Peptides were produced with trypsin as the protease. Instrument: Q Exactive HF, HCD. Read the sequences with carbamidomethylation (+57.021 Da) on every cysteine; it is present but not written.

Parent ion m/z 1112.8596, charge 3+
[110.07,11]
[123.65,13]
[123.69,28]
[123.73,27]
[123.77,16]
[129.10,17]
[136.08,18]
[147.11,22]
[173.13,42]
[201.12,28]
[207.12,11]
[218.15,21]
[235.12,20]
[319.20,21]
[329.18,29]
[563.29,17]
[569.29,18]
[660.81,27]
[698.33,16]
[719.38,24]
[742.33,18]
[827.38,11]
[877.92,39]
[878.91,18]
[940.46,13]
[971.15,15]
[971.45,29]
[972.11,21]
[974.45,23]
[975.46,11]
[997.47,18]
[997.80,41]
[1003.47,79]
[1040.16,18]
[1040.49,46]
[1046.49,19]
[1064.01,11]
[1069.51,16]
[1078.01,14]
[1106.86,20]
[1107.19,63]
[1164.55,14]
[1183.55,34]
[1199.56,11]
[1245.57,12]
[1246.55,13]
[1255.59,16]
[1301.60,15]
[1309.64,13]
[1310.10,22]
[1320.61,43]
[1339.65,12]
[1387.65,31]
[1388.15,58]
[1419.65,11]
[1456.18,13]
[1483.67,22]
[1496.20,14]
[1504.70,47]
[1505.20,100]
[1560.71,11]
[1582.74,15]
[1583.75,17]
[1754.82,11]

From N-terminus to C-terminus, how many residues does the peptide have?
29 residues long.

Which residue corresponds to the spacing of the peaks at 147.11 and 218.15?
Measured gap 71.04 versus residue mass 71.04: a match to alanine (A).

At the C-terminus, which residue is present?
K (lysine).

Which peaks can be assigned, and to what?
y26^2+i: 1505.20
y26^3: 1003.47
parent-NH3^3: 1107.19
y24^2+i: 1388.15
y26^2: 1504.70
y11: 1320.61
a2: 173.13
y15^2: 877.92
y10: 1183.55
y24^2: 1387.65
b3: 329.18
b2: 201.12
y11^2: 660.81
b7: 719.38
y1: 147.11
y12: 1483.67
y2: 218.15
y3: 319.20
int. PH: 235.12
parent-H2O^3: 1106.86
y5: 569.29
y12^2: 742.33
immonium Y: 136.08
y1-H2O: 129.10
b5: 563.29
b14+i: 1583.75
y9: 1069.51
y6: 698.33
b22^2: 1255.59
b14: 1582.74
y26-NH3^2: 1496.20
y8: 940.46
y25^2: 1456.18
b12: 1339.65
y21^2: 1245.57
int. PH-CO: 207.12
immonium H: 110.07
y15: 1754.82
y7: 827.38
b25-NH3^2: 1419.65

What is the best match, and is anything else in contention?
SIQPHGVQYSIEQDGTLYHNELEESYTAK
How sure: confident